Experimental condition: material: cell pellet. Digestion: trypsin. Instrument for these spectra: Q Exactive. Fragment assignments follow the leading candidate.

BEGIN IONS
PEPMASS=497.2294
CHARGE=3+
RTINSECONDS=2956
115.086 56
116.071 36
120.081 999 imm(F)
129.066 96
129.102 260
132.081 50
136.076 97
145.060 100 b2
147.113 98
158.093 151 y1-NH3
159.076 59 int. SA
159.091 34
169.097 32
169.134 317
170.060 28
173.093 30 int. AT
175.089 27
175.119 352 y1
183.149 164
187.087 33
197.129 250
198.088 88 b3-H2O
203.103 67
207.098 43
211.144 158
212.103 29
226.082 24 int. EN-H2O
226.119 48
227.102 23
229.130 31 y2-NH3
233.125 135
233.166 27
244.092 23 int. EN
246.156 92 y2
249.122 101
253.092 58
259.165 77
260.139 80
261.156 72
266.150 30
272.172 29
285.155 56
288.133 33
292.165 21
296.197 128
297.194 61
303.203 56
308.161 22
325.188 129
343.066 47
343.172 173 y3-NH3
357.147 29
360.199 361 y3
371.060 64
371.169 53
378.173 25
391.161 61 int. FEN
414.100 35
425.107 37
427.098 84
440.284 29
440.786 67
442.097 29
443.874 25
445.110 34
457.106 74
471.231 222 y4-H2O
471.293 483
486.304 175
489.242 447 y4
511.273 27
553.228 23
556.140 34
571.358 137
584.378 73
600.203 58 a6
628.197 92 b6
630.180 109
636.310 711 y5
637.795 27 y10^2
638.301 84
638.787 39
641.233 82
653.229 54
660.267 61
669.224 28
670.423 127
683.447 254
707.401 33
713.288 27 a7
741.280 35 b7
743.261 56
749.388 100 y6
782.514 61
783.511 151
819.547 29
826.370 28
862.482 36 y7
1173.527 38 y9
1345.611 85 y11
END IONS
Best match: GSATC[+57.0215]ELIFENAR and a sodium ion in place of a proton (+21.982 Da), position not fixed by the fragments (confidence 0.90)
Neutral mass: 1488.666 Da